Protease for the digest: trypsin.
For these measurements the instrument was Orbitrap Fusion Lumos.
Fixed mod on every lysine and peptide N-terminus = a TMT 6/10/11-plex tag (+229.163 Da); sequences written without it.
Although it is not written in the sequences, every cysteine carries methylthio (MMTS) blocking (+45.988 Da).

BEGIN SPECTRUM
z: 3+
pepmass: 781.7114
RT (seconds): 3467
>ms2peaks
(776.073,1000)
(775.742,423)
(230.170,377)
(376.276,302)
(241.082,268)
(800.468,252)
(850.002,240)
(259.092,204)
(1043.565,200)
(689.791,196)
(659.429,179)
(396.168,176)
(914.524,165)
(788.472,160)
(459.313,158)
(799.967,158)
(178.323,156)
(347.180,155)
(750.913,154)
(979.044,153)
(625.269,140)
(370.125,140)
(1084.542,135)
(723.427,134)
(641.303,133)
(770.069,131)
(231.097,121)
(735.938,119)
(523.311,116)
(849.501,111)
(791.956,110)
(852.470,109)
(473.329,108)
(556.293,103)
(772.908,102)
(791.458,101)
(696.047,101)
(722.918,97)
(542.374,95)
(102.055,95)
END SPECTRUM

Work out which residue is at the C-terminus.
K, lysine.

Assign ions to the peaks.
mz,ion
376.276,y1
523.311,y2
723.427,y4
852.470,y5
396.168,b5++
625.269,b9++
689.791,b10++
459.313,y2-CH4SO
659.429,y4-CH4SO
788.472,y5-CH4SO
556.293,b4-H3PO4
347.180,b5-H3PO4++
102.055,imm. E
230.170,whole tag

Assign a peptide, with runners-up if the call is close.
AS(ph)GEHVTEEEIESLM(ox)K, probability 99%